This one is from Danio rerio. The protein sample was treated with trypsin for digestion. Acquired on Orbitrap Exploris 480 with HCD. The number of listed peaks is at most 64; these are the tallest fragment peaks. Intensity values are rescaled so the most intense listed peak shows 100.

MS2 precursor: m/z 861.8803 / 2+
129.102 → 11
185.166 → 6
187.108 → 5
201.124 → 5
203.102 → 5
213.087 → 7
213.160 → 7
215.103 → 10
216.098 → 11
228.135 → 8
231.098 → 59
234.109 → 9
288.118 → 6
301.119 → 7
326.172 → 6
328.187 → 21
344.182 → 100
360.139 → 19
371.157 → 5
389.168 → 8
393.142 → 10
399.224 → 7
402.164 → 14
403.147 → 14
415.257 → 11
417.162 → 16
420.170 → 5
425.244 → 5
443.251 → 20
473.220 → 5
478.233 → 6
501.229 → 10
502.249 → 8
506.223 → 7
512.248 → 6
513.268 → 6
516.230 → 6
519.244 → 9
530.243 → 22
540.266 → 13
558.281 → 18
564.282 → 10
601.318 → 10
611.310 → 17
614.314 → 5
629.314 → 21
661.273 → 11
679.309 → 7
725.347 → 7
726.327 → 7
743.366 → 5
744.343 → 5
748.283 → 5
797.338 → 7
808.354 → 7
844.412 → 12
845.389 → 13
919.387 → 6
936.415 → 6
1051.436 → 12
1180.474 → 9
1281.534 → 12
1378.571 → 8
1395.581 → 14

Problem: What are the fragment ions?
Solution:
y5	564.282
y6	679.309
y7	808.354
y8	936.415
y9	1051.436
y10	1180.474
y11	1281.534
y12	1395.581
b2	215.103
b3	328.187
y8-NH3	919.387
a2	187.108

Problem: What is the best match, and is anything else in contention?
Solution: VDINTEDQEDGTC(cam)KV
Chance of being right: 99%
Alternative assignments: -

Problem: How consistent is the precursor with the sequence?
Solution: The calculated m/z is 861.8780, so the error is +2.7 ppm.

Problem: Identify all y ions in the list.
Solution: y5, y6, y7, y8, y9, y10, y11 and y12.

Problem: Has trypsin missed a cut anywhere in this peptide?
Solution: Cleavage did not occur after K14; the total is 1.